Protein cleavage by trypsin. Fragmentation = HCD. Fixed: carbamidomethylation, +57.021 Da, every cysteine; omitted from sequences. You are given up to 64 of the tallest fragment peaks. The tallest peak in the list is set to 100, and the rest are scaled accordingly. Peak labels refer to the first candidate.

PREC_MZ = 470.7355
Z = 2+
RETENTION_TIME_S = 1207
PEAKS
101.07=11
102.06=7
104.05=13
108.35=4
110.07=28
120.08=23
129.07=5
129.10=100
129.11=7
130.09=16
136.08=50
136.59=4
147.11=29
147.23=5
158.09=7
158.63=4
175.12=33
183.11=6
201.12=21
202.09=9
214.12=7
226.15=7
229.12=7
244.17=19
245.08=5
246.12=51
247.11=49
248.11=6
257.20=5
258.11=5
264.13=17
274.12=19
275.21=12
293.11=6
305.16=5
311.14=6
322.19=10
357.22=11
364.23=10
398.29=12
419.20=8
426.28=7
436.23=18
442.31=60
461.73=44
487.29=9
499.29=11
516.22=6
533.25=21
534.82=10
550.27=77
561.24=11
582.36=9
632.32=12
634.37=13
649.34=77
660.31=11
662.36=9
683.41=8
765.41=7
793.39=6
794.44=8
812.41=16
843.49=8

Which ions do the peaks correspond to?
ion	m/z
y1	175.12
y2	322.19
y3	436.23
y4	550.27
y5	649.34
y6	812.41
y1-NH3	158.09
y2-NH3	305.16
y3-NH3	419.20
y5-NH3	632.32
b2-H2O	274.12
a1	101.07
a2	264.13
prec-H2O²⁺	461.73
F immonium	120.08
R immonium	129.11
Y immonium	136.08

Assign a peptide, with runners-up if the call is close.
QYVNNFR 99%

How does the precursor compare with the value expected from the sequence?
+0.2 ppm, based on a calculated m/z of 470.7354.

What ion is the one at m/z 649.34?
That peak, m/z 649.34, is y5: the last 5 residues (VNNFR), charge 1+.

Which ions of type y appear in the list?
y1, y2, y3, y4, y5 and y6.

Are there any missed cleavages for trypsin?
There are none.